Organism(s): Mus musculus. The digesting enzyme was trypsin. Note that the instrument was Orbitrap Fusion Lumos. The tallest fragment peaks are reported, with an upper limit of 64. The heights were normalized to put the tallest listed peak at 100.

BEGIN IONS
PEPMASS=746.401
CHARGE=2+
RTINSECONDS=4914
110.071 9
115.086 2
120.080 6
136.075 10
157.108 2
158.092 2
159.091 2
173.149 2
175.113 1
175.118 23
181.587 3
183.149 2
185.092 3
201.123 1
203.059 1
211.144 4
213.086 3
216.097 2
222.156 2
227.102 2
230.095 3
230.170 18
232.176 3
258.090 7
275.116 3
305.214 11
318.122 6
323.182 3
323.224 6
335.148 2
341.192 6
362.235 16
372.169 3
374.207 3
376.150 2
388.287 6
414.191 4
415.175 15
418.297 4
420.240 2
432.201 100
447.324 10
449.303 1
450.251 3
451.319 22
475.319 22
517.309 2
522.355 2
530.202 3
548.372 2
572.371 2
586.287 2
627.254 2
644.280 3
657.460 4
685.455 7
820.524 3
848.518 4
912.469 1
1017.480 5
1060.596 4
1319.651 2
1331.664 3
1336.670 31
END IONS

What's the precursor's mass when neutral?
1490.787 Da, which is the difference m/z − 1.00728 multiplied by 2.

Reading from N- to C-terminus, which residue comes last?
R (arginine).

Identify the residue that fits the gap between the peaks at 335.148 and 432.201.
Observed difference: 97.053. Matching residue: proline (P). Residue mass: 97.053.

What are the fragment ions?
175.118 -> y1 +R | 335.148 -> y2 +C[Carbamidomethyl] | 432.201 -> y3 +P | 644.280 -> y5 +PD | 1017.480 -> y8 +PLY | 362.235 -> b1 +[TMTpro]-G | 475.319 -> b2 +L | 572.371 -> b3 +P | 685.455 -> b4 +L | 848.518 -> b5 +Y | 1060.596 -> b7 +PD | 157.108 -> y1-H2O | 158.092 -> y1-NH3 | 318.122 -> y2-NH3 | 414.191 -> y3-H2O | 415.175 -> y3-NH3 | 530.202 -> y4-NH3 | 627.254 -> y5-NH3 | 447.324 -> a2 | 657.460 -> a4 | 820.524 -> a5 | 183.149 -> internal LP-CO | 185.092 -> internal PD-CO | 211.144 -> internal LP | 213.086 -> internal PD | 230.095 -> internal PC[Carbamidomethyl]-CO | 258.090 -> internal PC[Carbamidomethyl] | 374.207 -> internal PLY | 376.150 -> internal YPD | 586.287 -> internal PLYPD | 136.075 -> immonium Y | 305.214 -> whole tag

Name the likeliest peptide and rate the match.
  [TMTpro]-GLPLYPDPC[Carbamidomethyl]R: 99%

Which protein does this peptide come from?
Uncharacterized protein FLJ45252 homolog (Q6PIU9), residues 5 to 14 (other genes whose proteins hold it: 1).

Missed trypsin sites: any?
None.